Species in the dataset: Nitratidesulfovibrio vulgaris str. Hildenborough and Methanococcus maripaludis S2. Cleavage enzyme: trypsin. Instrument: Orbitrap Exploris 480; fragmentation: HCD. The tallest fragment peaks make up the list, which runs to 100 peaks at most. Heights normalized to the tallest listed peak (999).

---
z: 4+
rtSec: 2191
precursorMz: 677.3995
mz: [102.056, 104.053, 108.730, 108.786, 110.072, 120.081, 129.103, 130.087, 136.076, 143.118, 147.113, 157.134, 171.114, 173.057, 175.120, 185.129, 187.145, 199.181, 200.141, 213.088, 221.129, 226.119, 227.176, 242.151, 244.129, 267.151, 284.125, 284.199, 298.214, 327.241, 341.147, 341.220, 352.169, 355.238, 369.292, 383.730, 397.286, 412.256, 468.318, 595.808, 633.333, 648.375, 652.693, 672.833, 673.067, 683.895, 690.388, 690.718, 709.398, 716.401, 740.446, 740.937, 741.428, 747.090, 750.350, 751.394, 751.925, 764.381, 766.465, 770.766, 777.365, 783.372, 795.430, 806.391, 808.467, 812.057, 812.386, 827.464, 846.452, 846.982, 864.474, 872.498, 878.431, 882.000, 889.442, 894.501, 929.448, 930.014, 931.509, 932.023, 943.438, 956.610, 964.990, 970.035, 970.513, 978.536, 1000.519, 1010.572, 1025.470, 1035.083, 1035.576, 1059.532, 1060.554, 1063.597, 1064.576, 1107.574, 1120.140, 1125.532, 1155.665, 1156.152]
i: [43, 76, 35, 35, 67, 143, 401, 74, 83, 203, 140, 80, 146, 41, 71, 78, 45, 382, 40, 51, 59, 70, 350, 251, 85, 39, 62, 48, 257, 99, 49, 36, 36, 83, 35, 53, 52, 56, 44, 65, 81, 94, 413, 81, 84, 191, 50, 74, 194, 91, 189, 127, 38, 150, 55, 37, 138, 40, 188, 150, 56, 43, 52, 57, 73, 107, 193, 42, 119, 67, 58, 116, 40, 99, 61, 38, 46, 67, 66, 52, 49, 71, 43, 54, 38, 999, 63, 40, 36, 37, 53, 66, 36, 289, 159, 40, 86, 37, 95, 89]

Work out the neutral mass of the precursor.
2705.569 Da, where the mass equals 4 times (m/z − 1.00728).

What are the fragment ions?
y18²⁺ (978.536), y18³⁺ (652.693), a2 (199.181), b2 (227.176), y20²⁺ (1063.597), b3 (298.214), int QI (242.151), int AV-CO (143.118), y20³⁺ (709.398), y8 (766.465), y22³⁺ (770.766), y21³⁺ (747.090), int AV (171.114), imm. F (120.081), y14²⁺ (751.925), y16²⁺ (872.498), y22²⁺ (1155.665), y13²⁺ (716.401), y21²⁺ (1120.140), int LAVA (355.238), int LA-CO (157.134), int LA (185.129), y19³⁺ M+1 (690.718), y15²⁺ (808.467), y1 (175.120), int QP (226.119), imm. H (110.072), y17²⁺ (930.014), y18-NH3²⁺ (970.035), y8²⁺ (383.730), y19²⁺ M+1 (1035.576), b4 (397.286), int PD (213.088), y19³⁺ (690.388), int PDQ (341.147), int LAV (284.199), b5 (468.318), y24³⁺ (827.464), y10 (1010.572), y19²⁺ (1035.083), int VALG (341.220)

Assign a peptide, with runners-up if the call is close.
LLAVALGLPDQIAHRQPFPGPGLAVR
Match confidence: 99%

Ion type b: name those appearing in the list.
b2, b3, b4 and b5.

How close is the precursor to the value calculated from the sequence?
The theoretical m/z is 677.3946, which gives an error of +7.2 ppm.